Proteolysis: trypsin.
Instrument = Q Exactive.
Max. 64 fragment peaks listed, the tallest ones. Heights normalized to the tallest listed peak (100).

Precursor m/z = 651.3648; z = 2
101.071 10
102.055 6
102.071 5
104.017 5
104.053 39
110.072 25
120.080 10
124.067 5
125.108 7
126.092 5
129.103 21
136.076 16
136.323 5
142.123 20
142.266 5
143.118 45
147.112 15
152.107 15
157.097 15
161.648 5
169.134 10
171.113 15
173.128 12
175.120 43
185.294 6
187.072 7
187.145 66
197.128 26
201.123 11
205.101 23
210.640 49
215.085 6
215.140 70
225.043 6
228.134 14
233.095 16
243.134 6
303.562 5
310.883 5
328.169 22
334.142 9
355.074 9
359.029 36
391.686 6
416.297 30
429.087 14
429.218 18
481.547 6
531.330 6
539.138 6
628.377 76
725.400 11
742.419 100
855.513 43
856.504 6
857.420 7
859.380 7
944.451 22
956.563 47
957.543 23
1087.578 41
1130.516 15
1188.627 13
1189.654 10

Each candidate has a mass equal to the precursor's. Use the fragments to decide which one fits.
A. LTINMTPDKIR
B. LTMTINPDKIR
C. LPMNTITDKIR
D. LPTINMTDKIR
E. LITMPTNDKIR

B = LTMTINPDKIR.

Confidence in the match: near certain
Peak identities: [(742.42, "y6"), (628.38, "y5"), (215.14, "b2"), (187.15, "a2"), (956.56, "y8"), (175.12, "y1"), (855.51, "y7"), (1087.58, "y9"), (104.05, "M immonium"), (416.30, "y3"), (197.13, "b2-H2O"), (205.10, "internal TM-CO"), (328.17, "b3-H2O"), (429.22, "b4-H2O"), (233.10, "internal TM"), (228.13, "internal IN"), (1188.63, "y10"), (725.40, "y6-NH3"), (334.14, "internal TMT"), (531.33, "y4"), (215.09, "internal TM-H2O")]